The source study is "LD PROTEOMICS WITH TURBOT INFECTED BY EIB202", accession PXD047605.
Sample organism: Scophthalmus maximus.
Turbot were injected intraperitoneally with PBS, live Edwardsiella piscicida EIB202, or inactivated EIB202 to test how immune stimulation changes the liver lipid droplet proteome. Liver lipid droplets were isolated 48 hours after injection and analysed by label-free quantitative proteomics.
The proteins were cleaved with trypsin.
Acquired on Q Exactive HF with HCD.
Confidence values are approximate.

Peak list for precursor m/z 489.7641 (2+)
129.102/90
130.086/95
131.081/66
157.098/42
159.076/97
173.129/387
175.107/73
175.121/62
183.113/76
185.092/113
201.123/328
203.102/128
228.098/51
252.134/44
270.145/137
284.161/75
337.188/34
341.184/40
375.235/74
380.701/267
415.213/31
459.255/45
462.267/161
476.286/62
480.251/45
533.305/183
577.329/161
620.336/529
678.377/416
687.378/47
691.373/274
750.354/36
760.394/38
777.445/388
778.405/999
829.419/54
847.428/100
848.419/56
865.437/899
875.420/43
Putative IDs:
1) ISSASASSLR, probability 99%
Chemical formula: C39H71N13O16 | Monoisotopic mass: 977.5142 Da | Explained intensity: 70% | Backbone bonds with an ion: 8 of 9 | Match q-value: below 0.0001
Peaks accounted for:
129.102/90 unassigned
130.086/95 unassigned
131.081/66 int. SA-CO
157.098/42 unassigned
159.076/97 int. SA
173.129/387 a2
175.107/73 unassigned
175.121/62 y1
183.113/76 b2-H2O
185.092/113 unassigned
201.123/328 b2
203.102/128 unassigned
228.098/51 unassigned
252.134/44 unassigned
270.145/137 b3-H2O
284.161/75 unassigned
337.188/34 y7-H2O(2+)
341.184/40 b4-H2O
375.235/74 y3
380.701/267 y8-H2O(2+)
415.213/31 unassigned
459.255/45 unassigned
462.267/161 y4
476.286/62 unassigned
480.251/45 unassigned
533.305/183 y5
577.329/161 unassigned
620.336/529 y6
678.377/416 unassigned
687.378/47 unassigned
691.373/274 y7
750.354/36 unassigned
760.394/38 y8-H2O
777.445/388 unassigned
778.405/999 y8
829.419/54 unassigned
847.428/100 y9-H2O
848.419/56 y9-NH3
865.437/899 y9
875.420/43 unassigned
Likely also present: TTVTTTTVR/2 at m/z 490.28, with b2 (203.102); y4 (476.286); y5 (577.329); y6 (678.377); y7 (777.445)